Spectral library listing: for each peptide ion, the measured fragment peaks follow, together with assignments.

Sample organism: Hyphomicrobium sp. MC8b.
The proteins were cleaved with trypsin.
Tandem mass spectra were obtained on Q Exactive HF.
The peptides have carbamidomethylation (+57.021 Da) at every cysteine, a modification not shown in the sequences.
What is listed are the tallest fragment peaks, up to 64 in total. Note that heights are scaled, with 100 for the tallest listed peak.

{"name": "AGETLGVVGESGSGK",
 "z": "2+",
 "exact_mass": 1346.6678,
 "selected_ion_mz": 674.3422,
 "peak_list": {"101.071": [7, "a2"], "102.055": [26, "Imm-E"], "110.071": 20, "120.081": 6, "129.066": [36, "b2"], "129.102": [33, "y1-H2O"], "130.050": 5, "130.087": [15, "y1-NH3"], "136.076": 5, "147.113": [9, "y1"], "169.134": 5, "175.119": 19, "185.091": 8, "187.072": [26, "int(GE)"], "187.145": [19, "int(TL-CO)"], "195.076": 6, "197.128": [8, "int(TL-H2O)"], "204.134": [19, "y2"], "213.087": [28, "int(ET-H2O)"], "215.139": [15, "int(TL)"], "231.098": [15, "int(ET)"], "258.108": [24, "b3"], "270.109": [29, "int(GET-H2O)"], "270.180": [9, "int(LGV)"], "272.160": [9, "int(TLG)"], "288.118": [22, "int(GET)"], "291.166": [17, "y3"], "305.091": 5, "323.136": 5, "326.170": 22, "341.145": [30, "b4-H2O"], "348.188": [31, "y4"], "355.199": 5, "359.155": [17, "b4"], "395.196": 7, "409.207": 13, "426.234": 8, "427.220": 5, "435.219": [65, "y5"], "436.216": 5, "454.230": [7, "b5-H2O"], "564.258": [16, "y6"], "610.328": 6, "621.284": [85, "y7"], "720.351": [85, "y8"], "730.384": 8, "819.421": [9, "y9"], "858.431": [7, "y10-H2O"], "876.441": [100, "y10"], "989.520": [23, "y11"]}}
Confidence: very high, 99%

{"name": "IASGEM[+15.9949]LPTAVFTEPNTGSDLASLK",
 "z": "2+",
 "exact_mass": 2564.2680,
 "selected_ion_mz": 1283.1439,
 "peak_list": {"261.126": [6, "int(M[+15.9949]L)"], "270.144": [7, "int(PTA)"], "274.102": [6, "int(SGE)"], "277.084": [5, "int(EM[+15.9949])"], "313.150": [6, "int(PNT)"], "334.106": [14, "int(GEM[+15.9949])"], "341.218": 6, "345.140": [3, "int(ASGE)"], "347.229": [10, "y3"], "369.213": [11, "int(PTAV)"], "374.211": 3, "403.124": 5, "418.268": [10, "y4"], "421.139": [14, "int(SGEM[+15.9949])"], "470.221": 6, "492.173": 8, "506.225": 8, "516.211": 7, "531.351": [17, "y5"], "534.223": 11, "541.262": [17, "b6-CH4SO"], "554.218": 3, "560.244": 3, "572.223": 10, "577.269": [10, "a6"], "587.245": [14, "b6-H2O"], "605.259": [25, "b6"], "626.341": 6, "646.376": [6, "y6"], "654.348": [12, "b7-CH4SO"], "673.319": 5, "685.309": 5, "690.352": [11, "a7"], "700.333": [10, "b7-H2O"], "718.339": [12, "b7"], "728.356": 6, "733.400": [3, "y7"], "739.327": 6, "746.368": 6, "756.345": 3, "790.436": [11, "y8"], "891.478": [10, "y9"], "969.448": 3, "1058.533": 3, "1067.525": 3, "1084.557": [8, "y11-H2O"], "1085.564": [9, "y11-H2O+i"], "1086.541": [7, "b11"], "1102.572": [100, "y11"], "1213.591": [8, "y12-H2O"], "1231.618": [13, "y12"], "1315.631": [3, "y13-NH3"], "1317.592": 3, "1332.666": [23, "y13"], "1461.698": 6, "1479.732": [41, "y14"], "1578.805": [17, "y15"], "1579.777": 10, "1649.815": [8, "y16"], "1829.908": [7, "y18-H2O"], "1830.901": [10, "y18-NH3"], "1847.952": [43, "y18"], "1848.927": 45, "1849.903": 17}}
Confidence: very high, 99%

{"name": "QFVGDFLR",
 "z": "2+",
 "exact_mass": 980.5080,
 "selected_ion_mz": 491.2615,
 "peak_list": {"70.066": 11, "72.081": [100, "Imm-V"], "83.061": 13, "84.045": [11, "Imm-Q-NH3"], "84.081": 9, "86.097": [44, "Imm-L/I"], "91.058": 2, "101.072": [9, "a1"], "110.072": 3, "112.087": [5, "Imm-R-NH3"], "115.087": 3, "116.071": 4, "120.081": [54, "Imm-F"], "129.066": 4, "129.102": [11, "int(VG-CO)"], "130.065": 12, "130.086": 1, "136.075": 5, "143.118": 5, "147.112": 2, "156.113": 4, "157.096": [2, "int(VG)"], "157.109": [1, "y1-H2O"], "158.092": [10, "y1-NH3"], "159.077": 2, "170.060": 6, "175.119": [59, "y1"], "185.164": 4, "186.091": 8, "203.117": 5, "217.081": 1, "219.148": 5, "230.129": 77, "231.112": 45, "233.167": [6, "int(FL-CO)"], "248.140": [23, "a2"], "258.124": [31, "b2-H2O"], "259.107": [5, "b2-NH3"], "261.160": [4, "int(FL)"], "271.176": [9, "y2-NH3"], "272.125": [6, "int(VGD)"], "276.133": [3, "b2"], "288.203": [9, "y2"], "320.125": [11, "int(GDF)"], "330.180": 4, "357.191": [4, "b3-H2O"], "358.175": [4, "b3-NH3"], "375.203": [2, "b3"], "391.196": 8, "400.233": 1, "418.244": [5, "y3-NH3"], "419.190": [1, "int(FVGD)"], "435.271": [60, "y3"], "482.254": [12, "prec-H2O^2"], "529.240": [8, "b5-H2O"], "533.274": [2, "y4-NH3"], "550.297": [10, "y4"], "589.309": [2, "y5-H2O"], "590.295": [4, "y5-NH3"], "603.343": 4, "607.319": [77, "y5"], "676.306": [2, "b6-H2O"], "706.387": [47, "y6"], "853.451": [5, "y7"]}}
Confidence: very high, 99%

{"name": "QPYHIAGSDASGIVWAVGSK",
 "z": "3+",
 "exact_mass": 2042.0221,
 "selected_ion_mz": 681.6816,
 "peak_list": {"143.118": [9, "int(GI-CO)"], "147.112": [24, "y1"], "159.092": [19, "Imm-W"], "171.112": [5, "int(GI)"], "216.097": [6, "int(AGS)"], "230.128": [5, "int(WA-CO)"], "234.145": [18, "y2"], "240.133": 8, "242.078": 15, "258.122": [16, "int(WA)"], "273.132": [9, "int(YH-CO)"], "286.156": [22, "int(VW)"], "291.166": [100, "y3"], "301.128": [16, "int(YH)"], "311.161": [8, "b5-H2O^2"], "331.126": [17, "int(AGSD)"], "346.679": [10, "b6-H2O^2"], "357.193": [23, "int(VWA)"], "375.187": [8, "b7-H2O^2"], "390.234": [72, "y4"], "409.699": 6, "414.215": [9, "int(YHI)"], "461.272": [67, "y5"], "476.220": [46, "b9-H2O^2"], "481.220": 25, "508.230": [43, "b4-H2O"], "509.213": [69, "b4-NH3"], "527.300": 6, "546.252": 5, "546.746": 7, "582.298": 7, "583.765": [6, "b12-H2O^2"], "593.323": 7, "594.299": 36, "621.315": [18, "b5-H2O"], "622.299": [55, "b5-NH3"], "647.349": [89, "y6"], "692.356": [9, "b6-H2O"], "693.336": [52, "b6-NH3"], "746.420": [80, "y7"], "750.356": [17, "b7-NH3"], "819.386": 6, "859.506": [6, "y8"], "916.522": [19, "y9"], "917.539": 7, "951.439": [31, "b9-H2O"], "952.418": [51, "b9-NH3"], "1003.555": [20, "y10"], "1024.443": 7, "1142.275": 6, "1149.496": 24, "1150.515": 6, "1166.532": [33, "b12-H2O"], "1167.508": [25, "b12-NH3"]}}
Confidence: very high, 99%

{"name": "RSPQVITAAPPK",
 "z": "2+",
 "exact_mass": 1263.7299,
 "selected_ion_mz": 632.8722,
 "peak_list": {"101.071": [2, "Imm-Q"], "110.071": 3, "126.055": 4, "129.102": [12, "y1-H2O"], "130.086": [4, "y1-NH3"], "136.076": 2, "147.113": [10, "y1"], "155.080": 2, "157.108": 2, "175.119": 18, "195.113": [7, "int(PP)"], "200.140": 3, "201.441": 2, "203.122": 3, "212.420": 3, "212.444": 4, "213.125": 3, "226.154": [13, "y2-H2O"], "244.138": [4, "b2"], "244.165": [54, "y2"], "271.175": 2, "323.208": [8, "y3-H2O"], "341.218": [100, "y3"], "345.159": 9, "361.701": 2, "368.188": 3, "382.723": [18, "b7-H2O^2"], "391.729": [12, "b7^2"], "418.244": [12, "b8-H2O^2"], "469.251": [3, "b4"], "490.244": 3, "504.188": 3, "540.330": 3, "568.319": [10, "b5"], "681.402": [4, "b6"], "738.431": 2, "764.447": [4, "b7-H2O"], "782.447": [3, "b7"], "825.493": [10, "a8"], "836.464": [2, "b8-NH3"], "853.494": [23, "b8"], "879.514": 3, "896.531": [76, "a9"], "924.322": 3, "924.524": [76, "b9"]}}
Confidence: very high, 99%

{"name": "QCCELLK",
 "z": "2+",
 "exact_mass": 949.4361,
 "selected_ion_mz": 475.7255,
 "peak_list": {"70.066": 9, "72.081": 7, "84.045": [17, "Imm-E-H2O"], "84.081": [100, "Imm-K-NH3"], "86.097": [61, "Imm-L/I"], "101.071": [9, "a1"], "101.108": [8, "Imm-K"], "102.055": [2, "Imm-E"], "110.071": 7, "116.016": 2, "129.066": 35, "129.102": [94, "y1-H2O"], "130.086": [37, "y1-NH3"], "133.043": [15, "Imm-C(cam)"], "136.076": 8, "146.092": 5, "147.113": [46, "y1"], "158.092": 2, "175.119": 14, "181.061": 3, "185.165": 6, "197.165": 12, "199.071": 6, "199.180": 5, "212.490": 4, "213.160": 5, "215.138": 2, "224.176": 5, "225.159": 4, "227.048": 2, "227.175": 5, "235.144": 2, "242.186": 5, "243.091": 2, "243.134": 2, "244.074": 10, "245.124": 6, "250.082": 3, "260.196": [17, "y2"], "262.085": 2, "271.086": [6, "b2-H2O"], "272.069": [8, "b2-NH3"], "290.080": 24, "333.187": 4, "341.091": 17, "373.281": [6, "y3"], "403.164": [16, "int(CEL)"], "412.229": 6, "431.116": [4, "b3-H2O"], "432.102": [5, "b3-NH3"], "450.116": 3, "470.136": 2, "479.228": 3, "484.316": [4, "y4-H2O"], "496.251": 12, "502.323": [4, "y4"], "532.166": 2, "560.159": [18, "b4-H2O"], "561.153": 5, "595.321": 19, "662.356": [9, "y5"], "673.245": [12, "b5-H2O"], "708.402": 35, "821.491": 13}}
Confidence: very high, 99%